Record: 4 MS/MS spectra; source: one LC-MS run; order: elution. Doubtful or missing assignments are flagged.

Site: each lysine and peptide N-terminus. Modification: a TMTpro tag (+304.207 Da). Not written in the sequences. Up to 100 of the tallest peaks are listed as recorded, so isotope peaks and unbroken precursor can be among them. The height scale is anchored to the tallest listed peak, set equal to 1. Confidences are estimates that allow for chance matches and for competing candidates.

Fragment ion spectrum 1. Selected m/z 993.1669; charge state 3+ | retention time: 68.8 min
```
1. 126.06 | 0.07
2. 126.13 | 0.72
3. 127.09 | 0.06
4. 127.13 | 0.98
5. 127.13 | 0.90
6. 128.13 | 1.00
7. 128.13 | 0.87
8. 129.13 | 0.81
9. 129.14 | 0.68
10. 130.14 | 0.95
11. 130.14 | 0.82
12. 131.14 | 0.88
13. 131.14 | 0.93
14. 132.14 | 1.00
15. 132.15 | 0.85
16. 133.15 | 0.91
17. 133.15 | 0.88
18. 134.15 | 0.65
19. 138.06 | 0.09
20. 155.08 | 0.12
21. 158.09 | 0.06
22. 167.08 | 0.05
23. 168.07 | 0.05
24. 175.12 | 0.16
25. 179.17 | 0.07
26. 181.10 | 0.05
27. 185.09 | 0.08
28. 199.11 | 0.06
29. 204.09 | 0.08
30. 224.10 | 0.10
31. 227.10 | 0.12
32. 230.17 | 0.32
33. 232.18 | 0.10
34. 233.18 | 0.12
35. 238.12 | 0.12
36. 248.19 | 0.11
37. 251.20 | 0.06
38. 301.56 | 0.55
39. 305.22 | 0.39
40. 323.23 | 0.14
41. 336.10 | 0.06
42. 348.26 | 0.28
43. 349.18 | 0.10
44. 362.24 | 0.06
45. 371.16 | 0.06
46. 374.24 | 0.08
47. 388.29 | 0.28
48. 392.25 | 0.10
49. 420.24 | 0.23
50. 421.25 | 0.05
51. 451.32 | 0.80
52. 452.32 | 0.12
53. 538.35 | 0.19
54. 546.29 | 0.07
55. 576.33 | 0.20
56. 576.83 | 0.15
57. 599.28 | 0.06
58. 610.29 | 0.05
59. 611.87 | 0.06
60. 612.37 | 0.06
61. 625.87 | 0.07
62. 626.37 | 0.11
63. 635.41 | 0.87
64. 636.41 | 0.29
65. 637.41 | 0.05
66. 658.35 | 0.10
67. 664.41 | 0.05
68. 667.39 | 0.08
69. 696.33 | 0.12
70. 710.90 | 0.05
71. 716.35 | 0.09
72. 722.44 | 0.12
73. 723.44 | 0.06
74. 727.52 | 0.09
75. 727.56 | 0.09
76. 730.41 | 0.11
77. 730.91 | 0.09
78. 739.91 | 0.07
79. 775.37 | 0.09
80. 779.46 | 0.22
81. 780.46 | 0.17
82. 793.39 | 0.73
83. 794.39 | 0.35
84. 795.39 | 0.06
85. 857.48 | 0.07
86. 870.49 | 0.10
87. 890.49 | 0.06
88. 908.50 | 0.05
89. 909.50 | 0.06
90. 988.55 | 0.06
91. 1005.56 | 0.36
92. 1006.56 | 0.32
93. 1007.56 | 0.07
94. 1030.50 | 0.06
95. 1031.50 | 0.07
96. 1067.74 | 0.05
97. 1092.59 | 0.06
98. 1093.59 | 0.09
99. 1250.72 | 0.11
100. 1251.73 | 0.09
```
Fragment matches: [(451.32, "y1 +K"), (538.35, "y2 +S"), (635.41, "y3 +P"), (722.44, "y4 +S"), (779.46, "y5 +G"), (908.50, "y6 +E"), (1005.56, "y7 +P"), (1092.59, "y8 +S"), (420.24, "b1 +D"), (890.49, "y6-H2O"), (576.33, "b5-H3PO4²⁺"), (1250.72, "b6-H3PO4"), (625.87, "b6-H3PO4²⁺"), (392.25, "a1"), (371.16, "int SPEG"), (305.22, "tag ion"), (126.13, "reporter"), (127.13, "reporter"), (127.13, "reporter"), (128.13, "reporter"), (128.13, "reporter"), (129.13, "reporter"), (129.14, "reporter"), (130.14, "reporter"), (130.14, "reporter"), (131.14, "reporter"), (131.14, "reporter"), (132.14, "reporter"), (132.15, "reporter"), (133.15, "reporter"), (133.15, "reporter"), (134.15, "reporter"), (421.25, "b1+i"), (452.32, "y1+i"), (576.83, "b5-H3PO4²⁺+i"), (626.37, "b6-H3PO4²⁺+i"), (636.41, "y3+i"), (637.41, "y3+2i"), (723.44, "y4+i"), (780.46, "y5+i"), (909.50, "y6+i"), (1006.56, "y7+i"), (1007.56, "y7+2i"), (1093.59, "y8+i"), (1251.73, "b6-H3PO4+i")]
Top hit: DKTES[Phospho]VTS[Phospho]GPLSPEGSPSK selected as M+2 - 0.75 or DKTES[Phospho]VTSGPLS[Phospho]PEGSPSK selected as M+2 - 0.20
The fragments leave the site open.
Taxon: Mus musculus

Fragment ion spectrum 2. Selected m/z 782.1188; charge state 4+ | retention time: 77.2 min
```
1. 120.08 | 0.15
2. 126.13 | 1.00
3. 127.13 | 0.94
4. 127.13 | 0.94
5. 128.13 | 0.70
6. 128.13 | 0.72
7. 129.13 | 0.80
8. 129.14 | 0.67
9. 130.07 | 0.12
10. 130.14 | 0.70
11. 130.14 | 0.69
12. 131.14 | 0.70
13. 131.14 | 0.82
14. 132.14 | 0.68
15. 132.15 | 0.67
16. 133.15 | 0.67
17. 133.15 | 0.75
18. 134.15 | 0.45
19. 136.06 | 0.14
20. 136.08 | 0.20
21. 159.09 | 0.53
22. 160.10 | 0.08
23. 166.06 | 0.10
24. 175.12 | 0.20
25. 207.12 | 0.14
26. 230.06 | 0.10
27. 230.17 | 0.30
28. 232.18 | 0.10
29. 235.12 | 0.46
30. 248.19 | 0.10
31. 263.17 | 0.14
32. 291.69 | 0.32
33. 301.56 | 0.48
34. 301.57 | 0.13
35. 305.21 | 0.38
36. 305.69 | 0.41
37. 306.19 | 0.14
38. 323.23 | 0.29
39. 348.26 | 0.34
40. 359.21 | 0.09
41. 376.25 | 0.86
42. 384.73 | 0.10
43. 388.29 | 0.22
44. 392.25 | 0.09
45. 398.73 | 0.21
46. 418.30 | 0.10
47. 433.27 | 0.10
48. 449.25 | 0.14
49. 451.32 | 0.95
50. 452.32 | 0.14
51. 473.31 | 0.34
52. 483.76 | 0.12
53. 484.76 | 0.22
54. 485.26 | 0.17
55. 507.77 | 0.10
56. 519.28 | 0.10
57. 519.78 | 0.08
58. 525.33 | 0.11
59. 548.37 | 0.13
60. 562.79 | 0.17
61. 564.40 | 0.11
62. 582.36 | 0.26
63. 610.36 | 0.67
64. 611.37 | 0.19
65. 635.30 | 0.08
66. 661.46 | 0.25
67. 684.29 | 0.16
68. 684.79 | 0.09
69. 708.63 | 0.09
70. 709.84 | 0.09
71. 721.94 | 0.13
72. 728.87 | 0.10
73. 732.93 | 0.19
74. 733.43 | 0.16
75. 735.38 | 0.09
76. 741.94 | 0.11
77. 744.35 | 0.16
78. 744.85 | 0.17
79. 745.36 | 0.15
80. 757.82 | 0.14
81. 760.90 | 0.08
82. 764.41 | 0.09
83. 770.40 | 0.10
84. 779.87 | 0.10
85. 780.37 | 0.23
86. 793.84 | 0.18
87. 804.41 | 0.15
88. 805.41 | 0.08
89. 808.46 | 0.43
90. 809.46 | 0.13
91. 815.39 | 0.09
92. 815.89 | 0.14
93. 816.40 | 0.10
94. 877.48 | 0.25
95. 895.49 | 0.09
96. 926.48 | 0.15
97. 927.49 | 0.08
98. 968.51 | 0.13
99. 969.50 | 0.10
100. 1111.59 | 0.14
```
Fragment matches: [(451.32, "y1 +K"), (582.36, "y2 +M"), (291.69, "y2²⁺"), (808.46, "y4 +PE"), (744.85, "y10²⁺"), (780.37, "y11²⁺ +A"), (376.25, "b1 +A"), (473.31, "b2 +P"), (610.36, "b3 +H"), (305.69, "b3²⁺"), (398.73, "b4²⁺ +W"), (449.25, "b5²⁺ +T"), (877.48, "y5-H3PO4"), (507.77, "y6-H3PO4²⁺"), (1111.59, "y7-H3PO4"), (483.76, "b6-H3PO4²⁺"), (519.28, "b7-H3PO4²⁺"), (562.79, "b8-H3PO4²⁺"), (709.84, "b10-H2O²⁺"), (348.26, "a1"), (207.12, "int PH-CO"), (235.12, "int PH"), (159.09, "imm. W"), (305.21, "tag ion"), (126.13, "reporter"), (127.13, "reporter"), (127.13, "reporter"), (128.13, "reporter"), (128.13, "reporter"), (129.13, "reporter"), (129.14, "reporter"), (130.14, "reporter"), (130.14, "reporter"), (131.14, "reporter"), (131.14, "reporter"), (132.14, "reporter"), (132.15, "reporter"), (133.15, "reporter"), (133.15, "reporter"), (134.15, "reporter"), (160.10, "imm. W+i"), (306.19, "b3²⁺+i"), (452.32, "y1+i"), (519.78, "b7-H3PO4²⁺+i"), (611.37, "b3+i"), (745.36, "y10²⁺+i"), (809.46, "y4+i")]
Top hit: APHWTS[Phospho]ASLTEAAAHPHS[Phospho]PEMK selected as M+1 - 0.65 or APHWT[Phospho]SASLTEAAAHPHS[Phospho]PEMK selected as M+1 - 0.30
The fragments leave the site open.
Taxon: Mus musculus

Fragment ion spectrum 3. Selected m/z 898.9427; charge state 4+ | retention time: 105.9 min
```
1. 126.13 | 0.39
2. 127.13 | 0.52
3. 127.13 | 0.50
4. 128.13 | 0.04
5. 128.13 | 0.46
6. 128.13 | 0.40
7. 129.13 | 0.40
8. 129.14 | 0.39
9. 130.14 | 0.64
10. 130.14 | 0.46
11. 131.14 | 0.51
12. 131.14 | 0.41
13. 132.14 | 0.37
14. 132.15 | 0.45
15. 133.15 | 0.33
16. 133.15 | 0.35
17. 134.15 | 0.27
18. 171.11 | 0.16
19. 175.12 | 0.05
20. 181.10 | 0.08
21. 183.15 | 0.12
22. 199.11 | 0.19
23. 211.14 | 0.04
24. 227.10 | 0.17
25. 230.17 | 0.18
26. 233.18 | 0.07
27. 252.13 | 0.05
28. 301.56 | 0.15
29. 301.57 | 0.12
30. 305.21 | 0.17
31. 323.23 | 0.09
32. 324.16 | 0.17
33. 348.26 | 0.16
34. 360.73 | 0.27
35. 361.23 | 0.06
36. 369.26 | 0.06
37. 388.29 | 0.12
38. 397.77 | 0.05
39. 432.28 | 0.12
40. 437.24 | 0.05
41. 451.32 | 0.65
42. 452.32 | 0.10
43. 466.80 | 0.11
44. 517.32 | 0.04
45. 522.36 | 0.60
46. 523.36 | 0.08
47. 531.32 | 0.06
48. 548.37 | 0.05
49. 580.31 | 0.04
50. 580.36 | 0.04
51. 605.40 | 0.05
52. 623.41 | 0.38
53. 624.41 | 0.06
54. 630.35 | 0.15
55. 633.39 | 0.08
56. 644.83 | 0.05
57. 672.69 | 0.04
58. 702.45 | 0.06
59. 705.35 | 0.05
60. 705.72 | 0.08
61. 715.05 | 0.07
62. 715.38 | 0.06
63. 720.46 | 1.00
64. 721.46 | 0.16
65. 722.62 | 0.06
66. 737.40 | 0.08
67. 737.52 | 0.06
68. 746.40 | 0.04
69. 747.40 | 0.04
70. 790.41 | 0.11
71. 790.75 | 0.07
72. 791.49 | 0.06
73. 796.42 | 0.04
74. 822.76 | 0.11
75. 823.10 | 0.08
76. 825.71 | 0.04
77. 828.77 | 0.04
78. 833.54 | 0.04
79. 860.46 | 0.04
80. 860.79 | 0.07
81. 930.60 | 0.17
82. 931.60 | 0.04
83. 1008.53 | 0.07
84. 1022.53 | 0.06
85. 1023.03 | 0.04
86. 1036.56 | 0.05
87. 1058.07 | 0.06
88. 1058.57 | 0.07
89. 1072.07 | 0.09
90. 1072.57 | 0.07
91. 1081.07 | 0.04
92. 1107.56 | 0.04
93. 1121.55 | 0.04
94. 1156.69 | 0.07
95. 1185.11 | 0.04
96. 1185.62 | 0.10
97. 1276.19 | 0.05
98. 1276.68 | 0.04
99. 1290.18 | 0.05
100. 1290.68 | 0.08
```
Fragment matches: [(451.32, "y1 +K"), (522.36, "y2 +A"), (623.41, "y3 +T"), (720.46, "y4 +P"), (360.73, "y4²⁺"), (833.54, "y5 +L"), (930.60, "y6 +P"), (1156.69, "y8 +PE"), (791.49, "y12²⁺"), (737.52, "b1 +K"), (369.26, "b1²⁺"), (397.77, "b2²⁺ +G"), (605.40, "y3-H2O"), (702.45, "y4-H2O"), (432.28, "b3-H3PO4²⁺"), (580.31, "b5-H3PO4²⁺"), (644.83, "b6-H3PO4²⁺"), (171.11, "int GL"), (181.10, "int PT-H2O"), (183.15, "int PL-CO"), (199.11, "int PT"), (211.14, "int PL"), (227.10, "int PE"), (324.16, "int PEP"), (437.24, "int PEPL"), (305.21, "tag ion"), (126.13, "reporter"), (127.13, "reporter"), (127.13, "reporter"), (128.13, "reporter"), (128.13, "reporter"), (128.13, "reporter"), (129.13, "reporter"), (129.14, "reporter"), (130.14, "reporter"), (130.14, "reporter"), (131.14, "reporter"), (131.14, "reporter"), (132.14, "reporter"), (132.15, "reporter"), (133.15, "reporter"), (133.15, "reporter"), (134.15, "reporter"), (361.23, "y4²⁺+i"), (452.32, "y1+i"), (523.36, "y2+i"), (624.41, "y3+i"), (721.46, "y4+i"), (931.60, "y6+i")]
Top hit: KGS[Phospho]S[Phospho]EES[Phospho]VDEDRGLVPEPLPTAK - 0.98
Taxon: Mus musculus

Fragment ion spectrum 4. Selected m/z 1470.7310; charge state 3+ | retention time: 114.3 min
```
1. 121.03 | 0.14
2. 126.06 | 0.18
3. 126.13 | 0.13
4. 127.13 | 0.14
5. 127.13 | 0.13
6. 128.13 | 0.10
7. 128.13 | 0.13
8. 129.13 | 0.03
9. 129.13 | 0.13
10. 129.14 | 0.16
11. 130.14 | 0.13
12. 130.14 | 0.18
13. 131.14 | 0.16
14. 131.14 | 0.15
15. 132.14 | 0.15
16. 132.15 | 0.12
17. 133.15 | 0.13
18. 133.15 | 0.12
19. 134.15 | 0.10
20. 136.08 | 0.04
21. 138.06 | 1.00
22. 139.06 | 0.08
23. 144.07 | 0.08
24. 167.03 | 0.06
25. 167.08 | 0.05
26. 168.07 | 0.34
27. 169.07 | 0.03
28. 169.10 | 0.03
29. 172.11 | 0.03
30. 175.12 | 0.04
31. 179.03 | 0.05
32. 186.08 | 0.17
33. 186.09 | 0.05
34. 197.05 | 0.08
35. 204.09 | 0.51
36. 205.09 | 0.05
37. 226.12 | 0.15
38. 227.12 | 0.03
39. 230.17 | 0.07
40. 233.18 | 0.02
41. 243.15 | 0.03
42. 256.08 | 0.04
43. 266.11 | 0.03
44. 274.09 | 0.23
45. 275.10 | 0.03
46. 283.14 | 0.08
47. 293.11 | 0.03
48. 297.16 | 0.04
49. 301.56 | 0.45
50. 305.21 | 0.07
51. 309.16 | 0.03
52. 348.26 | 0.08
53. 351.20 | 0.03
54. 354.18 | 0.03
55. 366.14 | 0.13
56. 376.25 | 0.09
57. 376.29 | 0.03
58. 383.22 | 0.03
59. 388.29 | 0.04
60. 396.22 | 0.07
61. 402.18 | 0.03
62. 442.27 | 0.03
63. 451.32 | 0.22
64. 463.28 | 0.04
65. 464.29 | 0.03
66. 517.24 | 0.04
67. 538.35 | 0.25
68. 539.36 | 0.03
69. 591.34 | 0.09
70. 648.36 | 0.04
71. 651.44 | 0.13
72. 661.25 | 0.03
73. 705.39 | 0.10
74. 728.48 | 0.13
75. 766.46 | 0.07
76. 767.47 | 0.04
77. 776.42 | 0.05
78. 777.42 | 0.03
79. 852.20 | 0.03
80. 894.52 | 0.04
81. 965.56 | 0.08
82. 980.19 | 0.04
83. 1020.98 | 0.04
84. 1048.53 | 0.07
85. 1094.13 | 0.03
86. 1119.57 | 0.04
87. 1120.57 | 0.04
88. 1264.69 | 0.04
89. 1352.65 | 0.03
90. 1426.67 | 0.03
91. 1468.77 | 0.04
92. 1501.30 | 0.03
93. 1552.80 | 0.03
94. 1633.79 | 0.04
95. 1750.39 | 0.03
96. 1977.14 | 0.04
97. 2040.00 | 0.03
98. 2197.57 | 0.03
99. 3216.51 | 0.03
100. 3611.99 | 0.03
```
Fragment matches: [(451.32, "y1 +K"), (538.35, "y2 +S"), (651.44, "y3 +L"), (766.46, "y4 +D"), (894.52, "y5 +Q"), (965.56, "y6 +A"), (1264.69, "y10"), (1468.77, "y12 +GF"), (376.25, "b1 +A"), (463.28, "b2 +S"), (591.34, "b4 +GA"), (648.36, "b5 +G"), (705.39, "b6 +G"), (776.42, "b7 +A"), (1048.53, "b10 +GSQ"), (1119.57, "b11 +A"), (1633.79, "b16-H3PO4"), (348.26, "a1"), (186.09, "int GAG"), (283.14, "int PGQ"), (297.16, "int PQA"), (354.18, "int QPQ"), (396.22, "int PQGL"), (517.24, "int PQAYG"), (136.08, "imm. Y"), (305.21, "tag ion"), (126.13, "reporter"), (127.13, "reporter"), (127.13, "reporter"), (128.13, "reporter"), (128.13, "reporter"), (129.13, "reporter"), (129.13, "reporter"), (129.14, "reporter"), (130.14, "reporter"), (130.14, "reporter"), (131.14, "reporter"), (131.14, "reporter"), (132.14, "reporter"), (132.15, "reporter"), (133.15, "reporter"), (133.15, "reporter"), (134.15, "reporter"), (464.29, "b2+i"), (539.36, "y2+i"), (767.47, "y4+i"), (777.42, "b7+i"), (1120.57, "b11+i")]
Top hit: ASGAGGAGSQAYS[Phospho]PGQPQGLLGPQAYGQGFGGGQAQDLSK selected as M+1 - 0.75 or ASGAGGAGSQAYSPGQPQGLLGPQAY[Phospho]GQGFGGGQAQDLSK selected as M+1 - 0.10
The fragments leave the site open.
Taxon: Mus musculus

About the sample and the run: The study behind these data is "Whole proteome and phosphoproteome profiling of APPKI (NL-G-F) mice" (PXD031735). Origin (species): Mus musculus. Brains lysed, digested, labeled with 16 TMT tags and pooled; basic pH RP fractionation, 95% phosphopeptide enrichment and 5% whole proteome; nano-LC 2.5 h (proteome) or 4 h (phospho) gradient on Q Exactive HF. Sample conditions: material: brain. Cleavage enzyme: trypsin. Fragmentation: HCD; instrument: Q Exactive HF.